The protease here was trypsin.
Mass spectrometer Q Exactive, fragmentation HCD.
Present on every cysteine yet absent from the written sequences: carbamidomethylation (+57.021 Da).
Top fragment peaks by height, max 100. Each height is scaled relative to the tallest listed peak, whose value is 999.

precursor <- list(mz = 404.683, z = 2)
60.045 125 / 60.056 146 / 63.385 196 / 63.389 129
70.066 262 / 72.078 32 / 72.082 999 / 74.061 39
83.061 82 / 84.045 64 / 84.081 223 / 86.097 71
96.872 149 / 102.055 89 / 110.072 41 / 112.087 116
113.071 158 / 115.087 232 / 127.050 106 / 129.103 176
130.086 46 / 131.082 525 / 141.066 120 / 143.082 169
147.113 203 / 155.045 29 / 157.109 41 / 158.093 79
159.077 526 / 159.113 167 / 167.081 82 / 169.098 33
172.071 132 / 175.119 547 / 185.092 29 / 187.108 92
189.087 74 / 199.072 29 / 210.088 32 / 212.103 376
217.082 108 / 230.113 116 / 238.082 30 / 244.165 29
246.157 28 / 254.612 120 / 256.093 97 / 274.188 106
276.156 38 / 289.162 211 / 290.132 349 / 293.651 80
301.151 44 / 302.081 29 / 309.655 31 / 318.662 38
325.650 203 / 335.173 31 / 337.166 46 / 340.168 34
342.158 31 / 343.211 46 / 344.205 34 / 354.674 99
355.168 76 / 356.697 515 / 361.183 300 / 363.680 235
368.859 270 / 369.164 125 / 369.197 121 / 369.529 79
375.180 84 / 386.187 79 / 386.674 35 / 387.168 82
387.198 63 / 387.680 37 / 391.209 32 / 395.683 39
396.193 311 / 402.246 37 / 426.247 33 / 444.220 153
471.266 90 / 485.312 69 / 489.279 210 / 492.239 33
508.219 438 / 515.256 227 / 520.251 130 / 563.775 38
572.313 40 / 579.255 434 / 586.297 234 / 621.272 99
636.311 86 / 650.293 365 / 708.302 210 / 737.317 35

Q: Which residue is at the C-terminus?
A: R, that is, arginine.

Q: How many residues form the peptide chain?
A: Peptide length = 8 residues.

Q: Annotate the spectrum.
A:
| m/z | ion |
|---|---|
| 60.045 | imm. S |
| 112.087 | imm. R-NH3 |
| 131.082 | a2 |
| 141.066 | b2-H2O |
| 157.109 | y1-H2O |
| 158.093 | y1-NH3 |
| 159.077 | b2 |
| 175.119 | y1 |
| 212.103 | b3-H2O |
| 230.113 | b3 |
| 254.612 | y4^2 |
| 290.132 | y5^2 |
| 293.651 | y6-CH4SO^2 |
| 301.151 | b4 |
| 325.650 | y6^2 |
| 337.166 | y7-CH4SO^2 |
| 361.183 | y3 |
| 369.164 | y7^2 |
| 395.683 | parent-H2O^2 |
| 444.220 | y4-CH4SO |
| 508.219 | y4 |
| 515.256 | y5-CH4SO |
| 579.255 | y5 |
| 586.297 | y6-CH4SO |
| 650.293 | y6 |
| 737.317 | y7 |

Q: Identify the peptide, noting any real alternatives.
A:
1) ASAAM[Oxidation]ADR	90%

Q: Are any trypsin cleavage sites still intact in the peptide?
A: Zero missed sites.

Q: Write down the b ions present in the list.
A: b2, b3 and b4.